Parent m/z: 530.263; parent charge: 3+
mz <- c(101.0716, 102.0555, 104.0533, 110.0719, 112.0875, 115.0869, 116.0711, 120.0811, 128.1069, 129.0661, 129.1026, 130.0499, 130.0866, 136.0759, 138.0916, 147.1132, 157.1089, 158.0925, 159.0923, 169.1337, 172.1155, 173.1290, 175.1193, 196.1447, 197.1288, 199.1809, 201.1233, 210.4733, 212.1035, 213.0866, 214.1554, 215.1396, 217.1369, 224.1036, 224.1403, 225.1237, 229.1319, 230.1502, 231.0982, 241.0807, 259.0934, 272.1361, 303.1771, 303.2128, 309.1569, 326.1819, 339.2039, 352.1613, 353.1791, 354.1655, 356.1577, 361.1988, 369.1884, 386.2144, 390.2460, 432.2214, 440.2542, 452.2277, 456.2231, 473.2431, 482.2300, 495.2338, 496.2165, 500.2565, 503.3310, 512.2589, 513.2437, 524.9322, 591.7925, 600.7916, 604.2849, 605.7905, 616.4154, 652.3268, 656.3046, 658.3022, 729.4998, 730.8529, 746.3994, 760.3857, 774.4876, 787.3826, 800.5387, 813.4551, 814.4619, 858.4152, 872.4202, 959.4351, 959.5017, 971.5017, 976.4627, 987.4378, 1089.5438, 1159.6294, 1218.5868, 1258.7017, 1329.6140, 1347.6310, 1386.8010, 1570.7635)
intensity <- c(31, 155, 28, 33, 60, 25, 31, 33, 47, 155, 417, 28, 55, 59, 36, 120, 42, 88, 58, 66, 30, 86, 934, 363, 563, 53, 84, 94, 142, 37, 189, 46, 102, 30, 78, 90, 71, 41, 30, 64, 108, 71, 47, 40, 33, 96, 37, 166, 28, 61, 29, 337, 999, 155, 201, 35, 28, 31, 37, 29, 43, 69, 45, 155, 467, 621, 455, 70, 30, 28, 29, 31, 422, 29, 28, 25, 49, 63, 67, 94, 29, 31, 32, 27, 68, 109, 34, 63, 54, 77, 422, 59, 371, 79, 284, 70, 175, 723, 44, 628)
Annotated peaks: y1 +R 175.1193, y2 +W 361.1988, y4 +NE 604.2849, y5 +R 760.3857, y7 +SE 976.4627, y8 +I 1089.5438, y9 +E 1218.5868, y10 +E 1347.6310, y1-H2O 157.1089, y1-NH3 158.0925, y7-NH3 959.4351, y9-H2O²⁺ 600.7916, y10-H2O 1329.6140, b2-H2O 224.1403, b2-NH3 225.1237, b3-H2O 353.1791, b3-NH3 354.1655, b4-H2O 482.2300, b10-H2O²⁺ 605.7905, a1 101.0716, a2 214.1554, immonium E 102.0555, immonium R-NH3 112.0875, immonium W 159.0923
Peptide: QIEEISERNEWR - 0.99
Mods: none | Elemental formula: C67H105N21O24 | Calculated mass: 1587.7641 Da | Backbone bonds with an ion: 8 of 11 | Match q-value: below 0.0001 | Source protein: Uncharacterized protein YnbB (ynbB, P94479) | Residues: 28-39 | Residues the ladder does not order: Q1-I2, S6-E7, N9-E10

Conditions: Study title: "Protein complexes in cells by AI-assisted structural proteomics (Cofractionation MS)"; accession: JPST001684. Species of origin: Bacillus subtilis subsp. subtilis str. 168. Digestion was done with trypsin. Acquisition was done on Q Exactive.